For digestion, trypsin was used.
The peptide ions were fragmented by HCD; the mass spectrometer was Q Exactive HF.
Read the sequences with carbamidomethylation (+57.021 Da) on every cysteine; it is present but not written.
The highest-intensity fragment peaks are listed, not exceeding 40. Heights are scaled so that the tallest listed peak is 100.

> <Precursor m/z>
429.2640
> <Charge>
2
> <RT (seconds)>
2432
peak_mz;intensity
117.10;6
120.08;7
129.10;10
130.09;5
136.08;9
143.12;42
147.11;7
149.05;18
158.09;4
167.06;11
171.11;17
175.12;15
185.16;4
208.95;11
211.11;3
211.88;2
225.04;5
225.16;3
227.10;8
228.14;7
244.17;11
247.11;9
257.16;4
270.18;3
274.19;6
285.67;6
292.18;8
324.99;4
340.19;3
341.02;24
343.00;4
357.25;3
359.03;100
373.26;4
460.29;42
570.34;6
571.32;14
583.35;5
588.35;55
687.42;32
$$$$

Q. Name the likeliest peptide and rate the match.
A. GLVQSVVR
Certainty: 0.99

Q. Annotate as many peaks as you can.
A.
143.12	a2
158.09	y1-NH3
171.11	b2
175.12	y1
228.14	int. VQ
257.16	y2-NH3
270.18	b3
274.19	y2
285.67	y5-H2O++
373.26	y3
460.29	y4
570.34	y5-H2O
571.32	y5-NH3
588.35	y5
687.42	y6

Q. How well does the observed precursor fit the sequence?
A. From the calculated m/z, 429.2638, an error of +0.5 ppm follows.

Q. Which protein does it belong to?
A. Carboxy-terminal protease (CD630_34550, Q180V3), residues 325 to 332.

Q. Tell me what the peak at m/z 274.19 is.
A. m/z 274.19 is identified as y2, representing the last 2 residues (VR), charge 1+.

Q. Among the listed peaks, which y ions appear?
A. y1, y2, y3, y4, y5 and y6.